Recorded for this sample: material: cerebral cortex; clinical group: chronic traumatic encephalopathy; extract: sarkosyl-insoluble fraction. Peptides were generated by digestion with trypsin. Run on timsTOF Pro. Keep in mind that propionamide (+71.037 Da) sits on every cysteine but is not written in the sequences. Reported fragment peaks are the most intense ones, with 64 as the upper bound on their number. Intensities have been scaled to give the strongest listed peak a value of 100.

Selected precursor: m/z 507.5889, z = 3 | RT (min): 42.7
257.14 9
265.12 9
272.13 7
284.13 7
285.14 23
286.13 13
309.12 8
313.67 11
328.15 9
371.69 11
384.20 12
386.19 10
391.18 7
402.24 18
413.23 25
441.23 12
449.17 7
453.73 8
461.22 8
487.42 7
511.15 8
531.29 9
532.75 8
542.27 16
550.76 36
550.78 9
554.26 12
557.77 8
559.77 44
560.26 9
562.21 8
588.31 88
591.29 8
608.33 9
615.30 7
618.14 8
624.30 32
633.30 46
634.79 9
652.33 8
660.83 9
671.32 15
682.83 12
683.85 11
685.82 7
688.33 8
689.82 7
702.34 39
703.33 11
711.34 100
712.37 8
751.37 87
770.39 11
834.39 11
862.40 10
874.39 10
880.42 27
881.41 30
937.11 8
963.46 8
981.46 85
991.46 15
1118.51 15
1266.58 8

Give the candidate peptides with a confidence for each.
VGVFHTEYGELNR
Probability: 99%
Runners-up: none found

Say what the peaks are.
y4-H2O(2+) 257.14; y2-NH3 272.13; internal-FH 285.14; internal-VFH 384.20; internal-FHT 386.19; y3 402.24; y4 531.29; y9-H2O(2+) 550.76; y9(2+) 559.77; b10(2+) 560.26; y5 588.31; y10-H2O(2+) 624.30; y10(2+) 633.30; y11(2+) 682.83; y12-H2O(2+) 702.34; y12(2+) 711.34; y6 751.37; b7 770.39; y7-H2O 862.40; y7 880.42; y8-H2O 963.46; y8 981.46; y9 1118.51

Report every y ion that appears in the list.
y3, y4, y5, y6, y7, y8, y9, y10, y11 and y12.